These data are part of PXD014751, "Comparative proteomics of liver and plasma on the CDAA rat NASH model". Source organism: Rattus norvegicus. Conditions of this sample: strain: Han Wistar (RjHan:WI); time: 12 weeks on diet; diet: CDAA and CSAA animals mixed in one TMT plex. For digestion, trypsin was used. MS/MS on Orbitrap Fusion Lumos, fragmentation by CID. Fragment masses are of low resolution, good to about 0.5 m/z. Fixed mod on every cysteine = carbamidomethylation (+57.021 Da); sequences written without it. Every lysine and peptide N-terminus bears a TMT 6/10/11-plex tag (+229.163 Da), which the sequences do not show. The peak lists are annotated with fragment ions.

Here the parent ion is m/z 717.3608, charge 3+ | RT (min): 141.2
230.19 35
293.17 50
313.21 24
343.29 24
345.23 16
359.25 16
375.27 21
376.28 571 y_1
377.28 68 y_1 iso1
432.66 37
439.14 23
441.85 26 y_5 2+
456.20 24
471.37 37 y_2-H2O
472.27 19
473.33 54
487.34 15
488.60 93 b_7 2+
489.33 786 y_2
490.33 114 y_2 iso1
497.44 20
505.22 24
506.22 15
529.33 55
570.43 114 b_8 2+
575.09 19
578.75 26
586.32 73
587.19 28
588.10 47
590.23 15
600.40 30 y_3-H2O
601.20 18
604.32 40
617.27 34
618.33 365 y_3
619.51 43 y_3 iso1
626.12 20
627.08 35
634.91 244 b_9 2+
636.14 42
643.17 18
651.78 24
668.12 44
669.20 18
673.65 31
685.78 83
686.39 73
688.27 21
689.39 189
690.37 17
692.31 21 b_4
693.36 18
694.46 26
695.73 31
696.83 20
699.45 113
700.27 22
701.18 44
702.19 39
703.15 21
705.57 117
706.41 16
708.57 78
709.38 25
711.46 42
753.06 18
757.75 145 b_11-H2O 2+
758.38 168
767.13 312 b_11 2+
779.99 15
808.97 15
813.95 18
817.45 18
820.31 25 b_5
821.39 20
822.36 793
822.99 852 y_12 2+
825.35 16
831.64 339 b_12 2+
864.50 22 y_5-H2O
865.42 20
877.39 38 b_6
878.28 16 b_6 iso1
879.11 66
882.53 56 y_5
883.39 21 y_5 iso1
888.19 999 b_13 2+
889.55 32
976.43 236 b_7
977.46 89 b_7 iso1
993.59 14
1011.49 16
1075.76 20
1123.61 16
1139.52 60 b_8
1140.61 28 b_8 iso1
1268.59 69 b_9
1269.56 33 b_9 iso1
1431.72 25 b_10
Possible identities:
- EM[Oxidation]GEQGVYEYTELK	99%
PTMs: oxidation on M2
Chemical formula: C89[13C]8H150N18[15N]2O32S
Precursor mass error: -2.3 ppm
Intensity explained: 64%
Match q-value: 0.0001
Observed mass: 2149.061 Da